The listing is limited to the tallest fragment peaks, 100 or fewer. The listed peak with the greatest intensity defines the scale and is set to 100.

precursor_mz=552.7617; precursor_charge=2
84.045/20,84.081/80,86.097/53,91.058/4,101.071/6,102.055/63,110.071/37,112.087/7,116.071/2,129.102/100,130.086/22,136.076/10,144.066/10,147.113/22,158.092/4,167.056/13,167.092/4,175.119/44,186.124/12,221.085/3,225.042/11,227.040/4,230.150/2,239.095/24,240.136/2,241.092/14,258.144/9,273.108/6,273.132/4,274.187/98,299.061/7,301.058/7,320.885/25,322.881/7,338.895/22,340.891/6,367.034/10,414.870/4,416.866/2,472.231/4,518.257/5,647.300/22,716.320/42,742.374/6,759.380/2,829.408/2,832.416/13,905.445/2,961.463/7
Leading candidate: (ac)-TEDLSQDVR [0.85]
Elemental formula: C44H73N13O20
Theoretical neutral mass: 1103.5095 Da
Precursor error: -0.6 ppm
Matched intensity: 38%
Bonds covered: 4 of 8
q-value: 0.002
Neutral mass: 1103.509 Da
Residues whose order the peaks leave open: D3-D7
Fragment assignments: 84.045 E-H2O immonium, 86.097 L/I immonium, 101.071 Q immonium, 102.055 E immonium, 112.087 R-NH3 immonium, 116.071 a1, 144.066 b1, 158.092 y1-NH3, 175.119 y1, 273.108 b2, 274.187 y2, 472.231 y8-H2O 2+, 832.416 y7, 961.463 y8

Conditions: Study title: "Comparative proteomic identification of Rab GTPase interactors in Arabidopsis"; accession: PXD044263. Sample species: Arabidopsis thaliana. Experimental condition: strain: Col-0; material: roots; treatment: naphthyl acetic acid; dose: 5 µM; time: 3 days after treatment (17 days growth); medium: 0.3x Murashige and Skoog, 1% sucrose, liquid; extract: anti-GFP co-immunoprecipitation of crosslinked microsomes. For digestion, trypsin was used. What were the spectra measured on? Q Exactive.